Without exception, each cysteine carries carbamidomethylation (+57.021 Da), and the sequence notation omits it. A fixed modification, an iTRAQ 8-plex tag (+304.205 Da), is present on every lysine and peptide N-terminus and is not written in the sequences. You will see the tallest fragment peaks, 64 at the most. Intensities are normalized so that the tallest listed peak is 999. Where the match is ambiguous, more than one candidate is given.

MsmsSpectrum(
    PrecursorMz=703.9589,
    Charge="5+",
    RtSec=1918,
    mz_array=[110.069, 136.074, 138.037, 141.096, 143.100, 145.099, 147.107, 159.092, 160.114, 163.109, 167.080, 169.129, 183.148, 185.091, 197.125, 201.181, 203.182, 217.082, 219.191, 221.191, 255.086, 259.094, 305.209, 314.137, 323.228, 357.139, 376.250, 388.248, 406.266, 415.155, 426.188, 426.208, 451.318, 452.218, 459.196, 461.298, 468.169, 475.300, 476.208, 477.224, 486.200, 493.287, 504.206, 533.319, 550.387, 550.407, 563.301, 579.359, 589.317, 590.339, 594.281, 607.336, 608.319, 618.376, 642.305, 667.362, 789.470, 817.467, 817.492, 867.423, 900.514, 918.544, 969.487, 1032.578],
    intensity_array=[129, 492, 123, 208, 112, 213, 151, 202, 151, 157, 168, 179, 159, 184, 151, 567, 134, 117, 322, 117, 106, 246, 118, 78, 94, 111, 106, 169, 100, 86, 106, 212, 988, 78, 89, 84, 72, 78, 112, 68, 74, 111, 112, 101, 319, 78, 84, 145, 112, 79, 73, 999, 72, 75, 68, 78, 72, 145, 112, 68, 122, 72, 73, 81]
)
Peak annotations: 607.34 = b3; 451.32 = y1; 136.07 = immonium Y; 550.39 = y2; 817.47 = b5; 900.51 = b6-H2O; 504.21 = internal-PSDGF; 589.32 = b3-H2O; 493.29 = b2; 357.14 = internal-PSDG; 406.27 = b1; 1032.58 = b7; 314.14 = internal-DTP; 642.31 = internal-PITNTD
Hits:
#1 TSNPITNTDTPVGGDVYPSEPSDGFIVK (0.90)
Modifications: only the fixed ones
Molecular formula: C141[13C]14H243N37[15N]2O53
Precursor mass error: -9.9 ppm
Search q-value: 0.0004
Measured neutral mass: 3514.758 Da

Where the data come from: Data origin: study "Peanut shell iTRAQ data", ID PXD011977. Organism: Arachis hypogaea. Experimental condition: run type: fraction series; material: shell; extract: high-pH reversed-phase peptide fraction; itraq channels: mixed treatment conditions. Proteins were subjected to digestion with trypsin. Acquired on TripleTOF 5600.